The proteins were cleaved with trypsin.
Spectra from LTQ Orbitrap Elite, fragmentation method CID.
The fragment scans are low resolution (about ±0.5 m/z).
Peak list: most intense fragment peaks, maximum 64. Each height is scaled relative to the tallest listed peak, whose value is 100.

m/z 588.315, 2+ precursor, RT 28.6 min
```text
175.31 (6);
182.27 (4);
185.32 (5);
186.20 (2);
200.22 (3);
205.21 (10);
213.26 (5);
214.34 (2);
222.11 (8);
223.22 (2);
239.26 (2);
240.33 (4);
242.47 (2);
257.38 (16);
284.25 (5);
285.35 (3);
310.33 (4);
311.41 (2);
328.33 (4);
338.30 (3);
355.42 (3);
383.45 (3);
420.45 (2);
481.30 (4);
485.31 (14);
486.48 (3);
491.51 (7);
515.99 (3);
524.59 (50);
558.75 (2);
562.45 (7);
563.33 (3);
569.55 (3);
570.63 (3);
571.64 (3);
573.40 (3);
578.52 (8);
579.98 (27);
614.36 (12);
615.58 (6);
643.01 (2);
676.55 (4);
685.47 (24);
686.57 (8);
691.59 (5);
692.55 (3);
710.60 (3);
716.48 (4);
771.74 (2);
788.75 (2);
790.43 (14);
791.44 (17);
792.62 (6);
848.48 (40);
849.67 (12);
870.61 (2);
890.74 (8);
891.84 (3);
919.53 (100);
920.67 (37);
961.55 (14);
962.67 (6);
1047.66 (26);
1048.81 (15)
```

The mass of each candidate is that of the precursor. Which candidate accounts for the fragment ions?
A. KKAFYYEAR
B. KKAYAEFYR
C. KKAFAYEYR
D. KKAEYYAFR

Answer: B

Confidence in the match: secure, 99%
Ion assignments:
m/z 175.31: y1 +R
m/z 338.30: y2 +Y
m/z 485.31: y3 +F
m/z 614.36: y4 +E
m/z 685.47: y5 +A
m/z 848.48: y6 +Y
m/z 919.53: y7 +A
m/z 1047.66: y8 +K
m/z 524.59: y8²⁺
m/z 257.38: b2 +KK
m/z 328.33: b3 +A
m/z 491.51: b4 +Y
m/z 562.45: b5 +A
m/z 691.59: b6 +E
m/z 239.26: b2-H2O
m/z 240.33: b2-NH3
m/z 310.33: b3-H2O
m/z 486.48: y3 13C
m/z 563.33: b5 13C
m/z 686.57: y5 13C
m/z 849.67: y6 13C
m/z 920.67: y7 13C
m/z 1048.81: y8 13C